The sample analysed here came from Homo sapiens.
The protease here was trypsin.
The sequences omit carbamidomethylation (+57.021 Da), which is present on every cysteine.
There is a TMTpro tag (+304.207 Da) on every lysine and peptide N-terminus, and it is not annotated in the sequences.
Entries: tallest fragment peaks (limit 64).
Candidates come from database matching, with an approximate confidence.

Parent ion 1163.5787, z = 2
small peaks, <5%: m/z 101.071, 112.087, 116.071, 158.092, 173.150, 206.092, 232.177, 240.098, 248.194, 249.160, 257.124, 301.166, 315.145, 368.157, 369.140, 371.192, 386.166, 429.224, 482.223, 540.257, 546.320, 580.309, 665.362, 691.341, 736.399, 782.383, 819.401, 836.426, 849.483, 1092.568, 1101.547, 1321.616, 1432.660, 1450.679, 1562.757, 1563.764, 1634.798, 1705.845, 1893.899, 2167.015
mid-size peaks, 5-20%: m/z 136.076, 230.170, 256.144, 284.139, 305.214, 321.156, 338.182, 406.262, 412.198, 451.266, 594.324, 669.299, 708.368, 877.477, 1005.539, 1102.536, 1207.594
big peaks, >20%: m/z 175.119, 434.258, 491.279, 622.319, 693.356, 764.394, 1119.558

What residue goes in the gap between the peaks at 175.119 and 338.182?
For a gap of 163.063, the match is tyrosine (Y), with residue mass 163.063.

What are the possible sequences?
EGMAALQSDPWQQELYR
Assignment confidence: 0.99

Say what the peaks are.
* 101.071 = immonium Q
* 112.087 = immonium R-17
* 136.076 = immonium Y
* 158.092 = y1-17
* 175.119 = y1
* 256.144 = internal PW-28
* 257.124 = internal QQ
* 284.139 = internal PW
* 305.214 = tag ion
* 315.145 = internal WQ
* 321.156 = y2-17
* 338.182 = y2
* 368.157 = internal QQE-18
* 371.192 = internal QEL
* 386.166 = internal QQE
* 406.262 = a1
* 412.198 = internal PWQ
* 434.258 = b1
* 451.266 = y3
* 491.279 = b2
* 540.257 = internal PWQQ
* 580.309 = y4
* 594.324 = a3
* 622.319 = b3
* 665.362 = a4
* 669.299 = internal PWQQE
* 691.341 = y5-17
* 693.356 = b4
* 708.368 = y5
* 736.399 = a5
* 764.394 = b5
* 782.383 = internal PWQQEL
* 819.401 = y6-17
* 836.426 = y6
* 849.483 = a6
* 877.477 = b6
* 1005.539 = b7
* 1092.568 = b8
* 1101.547 = y8-18
* 1102.536 = y8-17
* 1119.558 = y8
* 1207.594 = b9
* 1321.616 = y10
* 1432.660 = y11-17
* 1562.757 = y12

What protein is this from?
Very long-chain specific acyl-CoA dehydrogenase, mitochondrial (ACADVL, P49748), residues 616 to 632.

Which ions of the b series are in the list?
b1, b2, b3, b4, b5, b6, b7, b8 and b9.